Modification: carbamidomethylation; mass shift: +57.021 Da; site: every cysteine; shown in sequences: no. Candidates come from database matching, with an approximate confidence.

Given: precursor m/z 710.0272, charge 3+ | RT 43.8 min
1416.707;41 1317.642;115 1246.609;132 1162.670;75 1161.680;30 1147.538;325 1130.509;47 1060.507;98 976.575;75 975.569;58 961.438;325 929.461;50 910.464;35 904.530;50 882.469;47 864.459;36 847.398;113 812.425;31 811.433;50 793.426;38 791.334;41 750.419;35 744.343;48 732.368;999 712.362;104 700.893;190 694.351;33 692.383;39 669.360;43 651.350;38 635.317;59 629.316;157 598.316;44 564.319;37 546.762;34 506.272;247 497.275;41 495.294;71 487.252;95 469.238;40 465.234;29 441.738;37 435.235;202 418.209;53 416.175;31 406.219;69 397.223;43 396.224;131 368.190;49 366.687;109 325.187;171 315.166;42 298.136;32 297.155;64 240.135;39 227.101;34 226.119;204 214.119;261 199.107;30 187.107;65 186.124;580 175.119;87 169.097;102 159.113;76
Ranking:
- NVTATPQVAVSVNDPEAPYR (confidence 99%)
PTMs: none
Chemical formula: C92H146N26O32
Theoretical neutral mass: 2127.0596 Da
Precursor error: +0.1 ppm
Explained intensity: 79%
Cleavages seen: 15 of 19
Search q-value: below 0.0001
Taxon: Frankia alni
Fragment annotation:
* 175.119 = y1
* 435.235 = y3
* 506.272 = y4
* 635.317 = y5
* 732.368 = y6
* 366.687 = y6 2+
* 847.398 = y7
* 961.438 = y8
* 1060.507 = y9
* 1147.538 = y10
* 1246.609 = y11
* 1317.642 = y12
* 1416.707 = y13
* 214.119 = b2
* 315.166 = b3
* 487.252 = b5
* 712.362 = b7
* 811.433 = b8
* 882.469 = b9
* 418.209 = y3-NH3
* 1130.509 = y10-NH3
* 297.155 = b3-H2O
* 368.190 = b4-H2O
* 469.238 = b5-H2O
* 694.351 = b7-H2O
* 793.426 = b8-H2O
* 864.459 = b9-H2O
* 186.124 = a2
* 159.113 = int(VS-CO)
* 169.097 = int(AP)
* 187.107 = int(VS)
* 199.107 = int(TP)
* 226.119 = int(PQ)
* 227.101 = int(PE)
* 325.187 = int(PQV)
* 396.224 = int(PQVA)
* 416.175 = int(SVND)
* 495.294 = int(PQVAV)

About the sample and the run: The analysed material came from Frankia alni ACN14a. Experimental condition: strain: ACN14a. For digestion, trypsin was used. Instrument: Q Exactive.